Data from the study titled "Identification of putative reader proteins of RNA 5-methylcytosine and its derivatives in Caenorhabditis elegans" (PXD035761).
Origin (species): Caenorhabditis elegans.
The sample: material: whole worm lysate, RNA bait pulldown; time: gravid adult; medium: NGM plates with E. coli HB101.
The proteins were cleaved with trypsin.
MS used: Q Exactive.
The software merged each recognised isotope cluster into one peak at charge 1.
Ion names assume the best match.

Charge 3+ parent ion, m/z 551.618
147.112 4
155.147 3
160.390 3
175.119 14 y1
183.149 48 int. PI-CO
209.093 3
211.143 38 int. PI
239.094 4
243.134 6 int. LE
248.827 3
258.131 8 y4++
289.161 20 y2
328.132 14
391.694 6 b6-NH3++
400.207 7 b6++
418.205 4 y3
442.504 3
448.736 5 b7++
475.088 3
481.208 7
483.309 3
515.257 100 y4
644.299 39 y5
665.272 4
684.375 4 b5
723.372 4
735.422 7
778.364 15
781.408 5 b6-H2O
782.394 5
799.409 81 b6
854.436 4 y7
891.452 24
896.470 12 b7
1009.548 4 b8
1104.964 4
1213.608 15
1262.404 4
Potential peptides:
#1 WRLEVDPIEPENR [99%]
PTMs: none | Theoretical neutral mass: 1651.8318 Da | Backbone bonds with an ion: 8 of 12 | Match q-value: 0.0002 | From protein: Glycogen [starch] synthase (gsy-1, Q9U2D9) | Protein positions: 90-102 | Taxon: Caenorhabditis elegans | Precursor neutral mass: 1651.832 Da | Residues the ladder does not order: W1-V5